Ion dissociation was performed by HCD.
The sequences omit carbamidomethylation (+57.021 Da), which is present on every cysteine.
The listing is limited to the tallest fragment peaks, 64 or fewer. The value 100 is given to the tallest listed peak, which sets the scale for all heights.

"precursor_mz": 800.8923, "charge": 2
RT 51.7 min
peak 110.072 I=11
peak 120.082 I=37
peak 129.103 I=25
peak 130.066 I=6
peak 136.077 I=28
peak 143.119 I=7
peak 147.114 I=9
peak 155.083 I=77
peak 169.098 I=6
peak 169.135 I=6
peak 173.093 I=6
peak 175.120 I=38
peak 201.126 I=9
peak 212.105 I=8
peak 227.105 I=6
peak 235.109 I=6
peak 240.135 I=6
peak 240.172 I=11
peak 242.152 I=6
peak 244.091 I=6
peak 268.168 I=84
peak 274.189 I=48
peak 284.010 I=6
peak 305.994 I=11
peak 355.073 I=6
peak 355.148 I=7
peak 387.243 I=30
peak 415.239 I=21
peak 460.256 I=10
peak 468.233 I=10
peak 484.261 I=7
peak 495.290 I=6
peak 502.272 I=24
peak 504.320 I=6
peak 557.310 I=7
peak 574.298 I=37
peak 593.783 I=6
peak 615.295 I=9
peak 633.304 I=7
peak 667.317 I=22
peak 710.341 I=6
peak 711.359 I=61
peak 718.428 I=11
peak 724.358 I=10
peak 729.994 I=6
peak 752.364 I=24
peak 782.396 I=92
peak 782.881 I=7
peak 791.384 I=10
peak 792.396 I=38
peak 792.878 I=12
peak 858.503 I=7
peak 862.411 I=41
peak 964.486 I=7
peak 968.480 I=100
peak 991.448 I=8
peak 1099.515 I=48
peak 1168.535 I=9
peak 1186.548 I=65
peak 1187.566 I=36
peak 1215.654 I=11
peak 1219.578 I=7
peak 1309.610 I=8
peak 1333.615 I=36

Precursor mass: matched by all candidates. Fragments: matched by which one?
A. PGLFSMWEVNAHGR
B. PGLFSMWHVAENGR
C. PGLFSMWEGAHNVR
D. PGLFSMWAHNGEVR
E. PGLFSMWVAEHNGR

D. For the b and y ions, the match counts are 14 for A, 14 for B, 15 for C, 18 for D and 14 for E.

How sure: very strong, 99%
Ion assignments:
immonium H 110.072
immonium F 120.082
b2+ 155.083
y1+ 175.120
FS internal 235.109
a3+ 240.172
b3+ 268.168
y2+ 274.189
a4+ 387.243
b4+ 415.239
y4+ 460.256
b5-H2O+ 484.261
b5+ 502.272
y5+ 574.298
y10++ 593.783
b6-H2O+ 615.295
b6+ 633.304
y11++ 667.317
y6+ 711.359
y13++ 752.364
y7+ 782.396
y8+ 968.480
y9+ 1099.515
y10-H2O+ 1168.535
y10+ 1186.548
y11+ 1333.615